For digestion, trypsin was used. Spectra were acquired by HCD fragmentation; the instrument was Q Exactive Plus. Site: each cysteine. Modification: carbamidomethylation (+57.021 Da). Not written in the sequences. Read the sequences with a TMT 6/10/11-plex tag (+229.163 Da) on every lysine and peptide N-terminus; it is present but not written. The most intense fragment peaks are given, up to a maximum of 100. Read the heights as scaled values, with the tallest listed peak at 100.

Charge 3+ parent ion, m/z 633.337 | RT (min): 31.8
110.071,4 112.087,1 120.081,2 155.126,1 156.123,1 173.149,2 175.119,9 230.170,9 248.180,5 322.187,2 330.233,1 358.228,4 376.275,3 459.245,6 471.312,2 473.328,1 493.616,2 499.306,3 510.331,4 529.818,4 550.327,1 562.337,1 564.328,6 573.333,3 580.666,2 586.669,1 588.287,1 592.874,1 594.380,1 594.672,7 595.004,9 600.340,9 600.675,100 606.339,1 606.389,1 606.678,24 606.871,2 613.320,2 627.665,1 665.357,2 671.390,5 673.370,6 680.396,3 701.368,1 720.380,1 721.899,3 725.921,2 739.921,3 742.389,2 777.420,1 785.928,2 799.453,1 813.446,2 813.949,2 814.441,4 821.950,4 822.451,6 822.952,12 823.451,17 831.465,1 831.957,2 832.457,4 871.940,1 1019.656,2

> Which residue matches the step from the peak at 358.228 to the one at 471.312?
With a residue mass of 113.084, leucine or isoleucine (L/I) matches the gap of 113.084.

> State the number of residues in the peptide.
A total of 11 residues.

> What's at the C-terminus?
Arginine (R)

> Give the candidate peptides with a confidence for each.
QLSDS(ph)KLEHFR (98%)

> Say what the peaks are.
imm H 110.071 | imm R-NH3 112.087 | imm F 120.081 | y_1 175.119 | whole tag 230.170 | y_2 322.187 | a_1 330.233 | b_1 358.228 | y_3 459.245 | b_2 471.312 | y_6 2+ 529.818 | b_6-H3PO4 2+ 550.327 | y_7-H3PO4 2+ 564.328 | y_4 588.287 | p-H3PO4 3+ 600.675 | b_7-H3PO4 2+ 606.871 | y_7 2+ 613.320 | p-NH3 3+ 627.665 | y_9-H3PO4 2+ 665.357 | b_8-H3PO4 2+ 671.390 | b_4 673.370 | y_5 701.368 | b_8 2+ 720.380 | y_10-H3PO4 2+ 721.899 | b_9-H3PO4 2+ 739.921 | b_5-H3PO4 742.389

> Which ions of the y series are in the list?
y1, y2, y3, y4, y5, y6 and y7.

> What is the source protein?
Alpha-mannosidase (man2a1, A0A0R4IVS5), residues 743 to 753.

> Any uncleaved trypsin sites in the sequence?
1 found, after K6.

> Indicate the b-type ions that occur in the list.
b1, b2, b4 and b8.